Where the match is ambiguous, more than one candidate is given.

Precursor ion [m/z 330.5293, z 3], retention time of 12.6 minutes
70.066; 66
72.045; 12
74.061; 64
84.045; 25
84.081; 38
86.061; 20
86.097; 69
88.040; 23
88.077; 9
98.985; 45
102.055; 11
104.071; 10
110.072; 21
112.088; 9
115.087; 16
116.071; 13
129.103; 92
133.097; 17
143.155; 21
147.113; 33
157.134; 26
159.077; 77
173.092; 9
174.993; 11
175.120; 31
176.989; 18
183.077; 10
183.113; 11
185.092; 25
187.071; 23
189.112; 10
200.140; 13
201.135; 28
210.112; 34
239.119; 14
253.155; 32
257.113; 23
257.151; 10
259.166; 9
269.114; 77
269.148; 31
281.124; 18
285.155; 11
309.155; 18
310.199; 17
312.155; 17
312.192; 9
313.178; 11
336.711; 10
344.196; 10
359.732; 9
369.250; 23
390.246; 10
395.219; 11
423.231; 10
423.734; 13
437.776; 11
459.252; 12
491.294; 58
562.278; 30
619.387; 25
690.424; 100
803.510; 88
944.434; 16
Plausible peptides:
1. DALAKTSKR, confident
Modified residues: none | Formula: C41H76N14O14 | Calculated mass: 988.5665 Da | Precursor error: -0.5 ppm | Share of listed intensity explained: 39% | Cleavages seen: 7 of 8 | Protein's organism: Homo sapiens | Observed mass: 988.566 Da | Stretches of unproven order: S7-K8
Matched peaks:
- immonium T, 74.06
- immonium K-NH3, 84.08
- immonium L/I, 86.10
- a1, 88.04
- immonium R-NH3, 112.09
- a2, 159.08
- y1, 175.12
- b2, 187.07
- y5++, 310.20
- y6-H2O++, 336.71
- y3, 390.25
- y8++, 437.78
- y4, 491.29
- y5, 619.39
- y6, 690.42
- y7, 803.51

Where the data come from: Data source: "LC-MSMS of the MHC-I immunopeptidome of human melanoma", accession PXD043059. The sample derives from Homo sapiens. Conditions of this sample: extract: MHC class I immunoprecipitated peptides. Enzyme field: none; sample not digested. Source instrument: orbitrap.